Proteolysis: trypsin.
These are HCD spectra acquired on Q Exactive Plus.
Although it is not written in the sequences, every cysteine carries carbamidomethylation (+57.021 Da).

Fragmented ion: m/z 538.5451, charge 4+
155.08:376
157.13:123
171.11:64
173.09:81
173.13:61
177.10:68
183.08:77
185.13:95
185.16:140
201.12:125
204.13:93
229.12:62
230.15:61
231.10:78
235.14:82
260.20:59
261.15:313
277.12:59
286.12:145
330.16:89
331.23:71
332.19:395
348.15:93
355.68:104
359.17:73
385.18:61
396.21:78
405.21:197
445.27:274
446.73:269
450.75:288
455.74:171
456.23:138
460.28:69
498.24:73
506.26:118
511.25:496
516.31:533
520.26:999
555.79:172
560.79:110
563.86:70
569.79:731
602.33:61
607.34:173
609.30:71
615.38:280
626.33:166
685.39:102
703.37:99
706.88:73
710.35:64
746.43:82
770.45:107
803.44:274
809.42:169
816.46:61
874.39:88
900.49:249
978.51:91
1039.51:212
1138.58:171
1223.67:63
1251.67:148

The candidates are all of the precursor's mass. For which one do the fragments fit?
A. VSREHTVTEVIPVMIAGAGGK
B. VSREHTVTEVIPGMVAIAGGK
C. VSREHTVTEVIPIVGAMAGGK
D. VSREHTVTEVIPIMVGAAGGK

It is B, VSREHTVTEVIPGMVAIAGGK. The matched b and y ions number 18 for A, 22 for B, 18 for C and 18 for D.

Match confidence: 0.99
Marked peaks:
520.26	b9++
569.79	b10++
516.31	y6+
511.25	b9-H2O++
332.19	y4+
155.08	internal PG
261.15	y3+
450.75	y10++
615.38	y7+
803.44	y9+
445.27	y5+
446.73	b8-H2O++
900.49	y10+
1039.51	b9+
405.21	b7++
455.74	b8++
1138.58	b10+
809.42	b7+
626.33	b11++
1251.67	b11+
286.12	internal PGM
456.23	internal PGMVA
201.12	internal TV
157.13	internal AI-CO
560.79	b10-H2O++
355.68	b6++
703.37	b13++
185.13	internal AI
204.13	y2+
330.16	internal VTE
396.21	b7-H2O++
231.10	internal TE
609.30	b5+
171.11	internal VA
710.35	b6+
1223.67	y13-H2O+
229.12	internal EV
173.13	internal TV-CO